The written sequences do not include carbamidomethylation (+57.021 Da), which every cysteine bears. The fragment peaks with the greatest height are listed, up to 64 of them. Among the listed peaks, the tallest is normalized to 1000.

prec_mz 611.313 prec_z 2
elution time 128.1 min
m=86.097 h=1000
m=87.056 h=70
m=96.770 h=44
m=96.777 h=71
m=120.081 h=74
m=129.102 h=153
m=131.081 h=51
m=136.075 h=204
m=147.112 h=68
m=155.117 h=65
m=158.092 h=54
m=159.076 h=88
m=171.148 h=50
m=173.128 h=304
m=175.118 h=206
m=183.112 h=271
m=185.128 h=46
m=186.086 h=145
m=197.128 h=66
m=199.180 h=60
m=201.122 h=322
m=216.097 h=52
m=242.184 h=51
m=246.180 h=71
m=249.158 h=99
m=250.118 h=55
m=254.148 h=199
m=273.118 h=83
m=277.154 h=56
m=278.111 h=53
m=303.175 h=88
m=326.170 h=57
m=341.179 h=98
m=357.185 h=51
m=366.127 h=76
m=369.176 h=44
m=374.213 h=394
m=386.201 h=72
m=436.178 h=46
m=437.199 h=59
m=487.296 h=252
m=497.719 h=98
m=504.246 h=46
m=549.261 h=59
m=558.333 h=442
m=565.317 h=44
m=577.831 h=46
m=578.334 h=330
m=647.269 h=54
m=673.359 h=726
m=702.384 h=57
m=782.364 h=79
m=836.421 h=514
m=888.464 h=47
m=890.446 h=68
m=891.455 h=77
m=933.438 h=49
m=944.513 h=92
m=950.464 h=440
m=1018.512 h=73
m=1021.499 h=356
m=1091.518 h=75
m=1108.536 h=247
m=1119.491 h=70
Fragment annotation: imm. L/I 86.097, y6 673.359, y7 836.421, y5 558.333, y8 950.464, y3 374.213, y9 1021.499, b2 201.122, a2 173.128, b2-H2O 183.112, y4 487.296, y10 1108.536, y1 175.118, imm. Y 136.075, b3-H2O 254.148, internal AN 186.086, internal SA 159.076, y2 303.175, internal SAN 273.118, b4 386.201, imm. N 87.056, b5 549.261, internal NY-CO 250.118, b6-NH3 647.269, y1-NH3 158.092, internal NY 278.111, internal SA-CO 131.081, y3-NH3 357.185, y8-NH3 933.438, internal SANY 436.178, internal AI 185.128, b4-NH3 369.176
Best hit: LSANYDAIAQR
Estimated confidence: firm
Other contenders: -
Mods: none
Theoretical neutral mass: 1220.6149 Da
Explained intensity: 74%
Bond coverage: 10 of 10
Neutral mass: 1220.611 Da
Order not fixed by the main ion series: none

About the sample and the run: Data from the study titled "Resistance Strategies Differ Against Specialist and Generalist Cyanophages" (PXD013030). Recorded for this sample: organism: Synechococcus; treatment: cyanophage infection. Proteins were subjected to digestion with trypsin. MS2 spectra: HCD, acquired on Q Exactive.